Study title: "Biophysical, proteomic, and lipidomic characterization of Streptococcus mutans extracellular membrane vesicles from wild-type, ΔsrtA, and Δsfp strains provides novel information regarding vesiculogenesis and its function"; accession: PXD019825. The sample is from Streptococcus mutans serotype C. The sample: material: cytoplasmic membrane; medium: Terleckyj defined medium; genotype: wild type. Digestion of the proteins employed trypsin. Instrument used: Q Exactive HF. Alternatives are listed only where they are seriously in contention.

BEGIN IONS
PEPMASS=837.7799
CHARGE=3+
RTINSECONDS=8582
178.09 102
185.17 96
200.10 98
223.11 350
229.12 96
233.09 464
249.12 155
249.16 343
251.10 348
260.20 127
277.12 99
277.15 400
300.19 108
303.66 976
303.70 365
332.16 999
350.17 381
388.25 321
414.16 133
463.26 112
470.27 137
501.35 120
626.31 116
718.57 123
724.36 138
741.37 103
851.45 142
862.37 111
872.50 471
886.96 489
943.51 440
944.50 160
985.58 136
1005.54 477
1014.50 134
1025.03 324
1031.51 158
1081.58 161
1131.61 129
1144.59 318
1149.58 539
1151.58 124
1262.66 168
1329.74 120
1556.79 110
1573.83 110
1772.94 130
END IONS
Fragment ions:
b_3-H2O+: 332.16
y_16++: 886.96
y_8+: 872.50
b_2-H2O+: 233.09
y_17++: 943.51
int. LY: 277.15
b_3+: 350.17
a_2+: 223.11
b_2+: 251.10
int. LY-CO: 249.16
y_18++: 1025.03
y_4+: 388.25
y_19++: 1081.58
y_15++: 851.45
y_9+: 985.58
y_16+: 1772.94
y_2+: 260.20
y_5+: 501.35
y_12+: 1329.74
b_5+: 626.31
b_4+: 463.26
y_14+: 1573.83
y_14-NH3+: 1556.79
int. SVL: 300.19
int. AQ: 200.10
Leading candidate: YSVLYIAQDETDKIIEEIGALK [0.99]
Modifications: none
Chemical formula: C114H183N25O38
Precursor error: +0.9 ppm
Share of listed intensity explained: 59%
Bonds covered: 13 of 21
Source protein: UPF0298 protein SMU_1670c (SMU_1670c, Q8DST9)
Position in protein: 38-59
Taxon: Streptococcus mutans